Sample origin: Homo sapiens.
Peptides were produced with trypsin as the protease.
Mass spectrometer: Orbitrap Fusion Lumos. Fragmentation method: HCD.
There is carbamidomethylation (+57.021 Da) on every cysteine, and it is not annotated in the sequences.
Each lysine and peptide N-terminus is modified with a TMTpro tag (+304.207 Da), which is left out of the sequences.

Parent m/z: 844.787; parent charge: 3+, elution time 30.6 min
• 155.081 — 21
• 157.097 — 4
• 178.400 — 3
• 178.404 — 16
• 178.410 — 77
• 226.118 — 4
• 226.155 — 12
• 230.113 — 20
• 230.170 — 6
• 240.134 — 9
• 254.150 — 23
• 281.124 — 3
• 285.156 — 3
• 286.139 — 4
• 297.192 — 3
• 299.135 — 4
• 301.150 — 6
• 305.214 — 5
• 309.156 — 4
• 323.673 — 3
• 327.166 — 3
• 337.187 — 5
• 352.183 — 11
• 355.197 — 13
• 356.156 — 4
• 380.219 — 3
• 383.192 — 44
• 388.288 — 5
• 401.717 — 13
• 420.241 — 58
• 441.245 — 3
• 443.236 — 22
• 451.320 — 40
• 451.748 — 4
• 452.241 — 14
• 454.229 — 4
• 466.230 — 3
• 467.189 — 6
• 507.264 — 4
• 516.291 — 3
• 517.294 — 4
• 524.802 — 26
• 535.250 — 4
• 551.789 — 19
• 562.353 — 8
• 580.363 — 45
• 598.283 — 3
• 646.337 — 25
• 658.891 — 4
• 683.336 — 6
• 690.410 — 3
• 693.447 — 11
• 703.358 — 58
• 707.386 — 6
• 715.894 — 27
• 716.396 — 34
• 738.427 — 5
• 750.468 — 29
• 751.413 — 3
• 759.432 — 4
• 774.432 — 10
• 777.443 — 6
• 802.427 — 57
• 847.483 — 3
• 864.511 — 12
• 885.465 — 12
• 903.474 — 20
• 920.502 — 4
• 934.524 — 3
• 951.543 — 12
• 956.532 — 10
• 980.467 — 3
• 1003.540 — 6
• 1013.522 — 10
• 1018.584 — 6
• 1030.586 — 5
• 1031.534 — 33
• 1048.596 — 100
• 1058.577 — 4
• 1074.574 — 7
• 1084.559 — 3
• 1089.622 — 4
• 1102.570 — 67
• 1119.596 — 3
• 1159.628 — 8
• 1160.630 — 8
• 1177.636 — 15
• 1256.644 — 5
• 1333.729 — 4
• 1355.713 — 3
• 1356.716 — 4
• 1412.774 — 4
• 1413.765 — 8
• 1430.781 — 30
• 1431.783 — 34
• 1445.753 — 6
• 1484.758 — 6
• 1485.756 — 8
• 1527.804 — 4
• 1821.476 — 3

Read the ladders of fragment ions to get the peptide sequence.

The precursor has m/z 844.787 and charge 3+, which gives a neutral mass of 2531.339 Da.

Series: y; read from: C-terminus; start: water plus a proton (19.018):
y1 451.320: +432.302 = K(+304.21)
y2 580.363: +129.043 = E
y3 693.447: +113.084 = L/I
y4 750.468: +57.021 = G
y5 864.511: +114.043 = N
y6 951.543: +87.032 = S
y7 1048.596: +97.053 = P
y8 1177.636: +129.040 = E
y? 1333.729: +156.093 = possibly R, or G + V (order not shown)
y? 1430.781: +97.052 = P
Remainder from the last y ion to MH+: 1101.57 = an open gap

b ladder (N-terminus first), start = proton (1.007):
b1 420.241: +419.234 = D with the terminal +304.21
b2 517.294: +97.053 = P
b3 646.337: +129.043 = E
b4 703.358: +57.021 = G
b5 802.427: +99.069 = V
b6 903.474: +101.047 = T
b7 1031.534: +128.060 = Q
b8 1102.570: +71.036 = A
b10 1256.644: +154.074 = possibly G + P (order not shown)
b11 1355.713: +99.069 = V
b12 1484.758: +129.045 = E

The complement of y 1333.729 lies 57.02 from b 1256.644: G

The peptide in the match is DPEGVTQAPGVEPSNGLEK, at 2531.336 Da by calculation. The steps do not tell L from I, so the letters chosen there are not shown by the ladders.

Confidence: near certain
Labelled peaks:
- 155.081: PG internal
- 157.097: GV internal
- 226.118: APG internal
- 230.113: TQ internal
- 254.150: PGV internal
- 281.124: PSN-18 internal
- 285.156: NGL internal
- 286.139: EGV internal
- 299.135: PSN internal
- 301.150: TQA internal
- 305.214: whole tag
- 356.156: PSNG internal
- 383.192: PEGV internal
- 420.241: b1
- 451.320: y1
- 516.291: y7-17^2
- 517.294: b2
- 524.802: y7^2
- 562.353: y2-18
- 580.363: y2
- 598.283: PSNGLE internal
- 646.337: b3
- 693.447: y3
- 703.358: b4
- 707.386: y11-17^2
- 715.894: y11^2
- 716.396: y11^2+i
- 750.468: y4
- 751.413: y12^2
- 774.432: a5
- 802.427: b5
- 847.483: y5-17
- 864.511: y5
- 885.465: b6-18
- 903.474: b6
- 934.524: y6-17
- 951.543: y6
- 1003.540: a7
- 1013.522: b7-18
- 1030.586: y7-18
- 1031.534: b7
- 1048.596: y7
- 1074.574: a8
- 1084.559: b8-18
- 1102.570: b8
- 1159.628: y8-18
- 1160.630: y8-18+i
- 1177.636: y8
- 1256.644: b10
- 1333.729: y10
- 1355.713: b11
- 1356.716: b11+i
- 1412.774: y11-18
- 1413.765: y11-17
- 1430.781: y11
- 1431.783: y11+i
- 1484.758: b12
- 1485.756: b12+i